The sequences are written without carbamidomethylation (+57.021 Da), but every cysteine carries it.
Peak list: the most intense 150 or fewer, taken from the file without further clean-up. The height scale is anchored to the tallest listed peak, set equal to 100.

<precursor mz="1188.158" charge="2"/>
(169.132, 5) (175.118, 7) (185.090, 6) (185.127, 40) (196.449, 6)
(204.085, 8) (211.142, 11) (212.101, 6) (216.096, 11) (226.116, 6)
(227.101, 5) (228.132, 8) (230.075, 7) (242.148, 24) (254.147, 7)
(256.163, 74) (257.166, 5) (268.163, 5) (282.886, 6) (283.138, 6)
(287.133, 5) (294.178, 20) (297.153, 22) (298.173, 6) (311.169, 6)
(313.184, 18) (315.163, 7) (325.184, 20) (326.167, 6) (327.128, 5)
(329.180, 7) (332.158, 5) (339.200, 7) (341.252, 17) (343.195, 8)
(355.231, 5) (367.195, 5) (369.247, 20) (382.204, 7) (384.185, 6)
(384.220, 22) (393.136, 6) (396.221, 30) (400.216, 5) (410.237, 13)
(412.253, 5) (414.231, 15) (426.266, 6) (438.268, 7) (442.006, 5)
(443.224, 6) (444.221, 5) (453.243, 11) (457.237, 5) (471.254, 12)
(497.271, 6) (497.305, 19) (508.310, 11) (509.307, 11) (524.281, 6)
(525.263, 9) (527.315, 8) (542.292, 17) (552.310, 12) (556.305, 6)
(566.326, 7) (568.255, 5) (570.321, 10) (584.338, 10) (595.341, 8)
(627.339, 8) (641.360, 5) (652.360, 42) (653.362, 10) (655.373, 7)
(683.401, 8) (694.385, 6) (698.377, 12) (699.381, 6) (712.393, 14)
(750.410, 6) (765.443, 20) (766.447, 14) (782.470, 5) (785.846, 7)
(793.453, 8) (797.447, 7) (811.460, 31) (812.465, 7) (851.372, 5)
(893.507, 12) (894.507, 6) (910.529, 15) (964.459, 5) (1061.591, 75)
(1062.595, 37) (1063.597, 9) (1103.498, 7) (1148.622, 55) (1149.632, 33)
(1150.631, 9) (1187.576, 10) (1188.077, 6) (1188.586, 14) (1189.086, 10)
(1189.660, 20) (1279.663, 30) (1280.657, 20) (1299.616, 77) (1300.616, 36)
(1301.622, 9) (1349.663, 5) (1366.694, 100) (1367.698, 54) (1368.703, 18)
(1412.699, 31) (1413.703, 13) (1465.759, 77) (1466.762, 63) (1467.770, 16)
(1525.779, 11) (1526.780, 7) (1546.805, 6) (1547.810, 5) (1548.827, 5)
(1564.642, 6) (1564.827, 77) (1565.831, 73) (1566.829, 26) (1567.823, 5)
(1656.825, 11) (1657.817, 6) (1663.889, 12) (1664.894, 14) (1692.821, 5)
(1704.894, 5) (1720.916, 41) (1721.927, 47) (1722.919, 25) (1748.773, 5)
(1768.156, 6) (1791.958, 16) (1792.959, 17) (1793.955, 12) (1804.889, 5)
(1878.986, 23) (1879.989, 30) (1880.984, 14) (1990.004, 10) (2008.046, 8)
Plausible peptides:
1. IAALQSAGVVVSMSPAQLGSTIFK	0.99
Modifications: none | Formula: C106H179N27O32S | Taxon: Sparus aurata | Measured neutral mass: 2374.301 Da | Order not shown by the fragments: I1-A2, P15-A16, T21-I22, F23-K24
Annotation: 185.090 (internal SP), 185.127 (b2), 216.096 (internal QS), 228.132 (internal AGV), 242.148 (internal LQ), 256.163 (b3), 257.166 (b3 isotope), 287.133 (internal QSA), 294.178 (y2), 297.153 (internal PAQ), 311.169 (internal LQS-H2O), 313.184 (internal ALQ), 315.163 (internal SAGV), 329.180 (internal LQS), 341.252 (a4), 355.231 (internal GVVV), 369.247 (b4), 384.185 (internal SPAQ), 384.220 (internal AALQ), 400.216 (internal ALQS), 410.237 (internal PAQL), 497.305 (b5), 508.310 (y4), 566.326 (b6-H2O), 584.338 (b6), 595.341 (y5), 652.360 (y6), 653.362 (y6 isotope), 655.373 (b7), 694.385 (b8-H2O), 712.393 (b8), 765.443 (y7), 766.447 (y7 isotope), 793.453 (b9-H2O), 811.460 (b9), 812.465 (b9 isotope), 893.507 (y8), 894.507 (y8 isotope), 910.529 (b10), 1061.591 (y10), 1062.595 (y10 isotope), 1063.597 (y10 2nd isotope), 1148.622 (y11), 1149.632 (y11 isotope), 1150.631 (y11 2nd isotope), 1279.663 (y12), 1280.657 (y12 isotope), 1349.663 (y13-NH3), 1366.694 (y13), 1367.698 (y13 isotope), 1368.703 (y13 2nd isotope), 1465.759 (y14), 1466.762 (y14 isotope), 1467.770 (y14 2nd isotope), 1546.805 (y15-H2O), 1547.810 (y15-H2O isotope), 1564.827 (y15), 1565.831 (y15 isotope), 1566.829 (y15 2nd isotope), 1567.823 (y15 3rd isotope), 1663.889 (y16), 1664.894 (y16 isotope), 1720.916 (y17), 1721.927 (y17 isotope), 1722.919 (y17 2nd isotope), 1791.958 (y18), 1792.959 (y18 isotope), 1793.955 (y18 2nd isotope), 1878.986 (y19), 1879.989 (y19 isotope), 1880.984 (y19 2nd isotope), 1990.004 (y20-NH3)

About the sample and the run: The sample under study is from Sparus aurata. Sample conditions: material: skin mucus; treatment: repeated net-handling. Protease used: trypsin. Acquisition instrument: Q Exactive.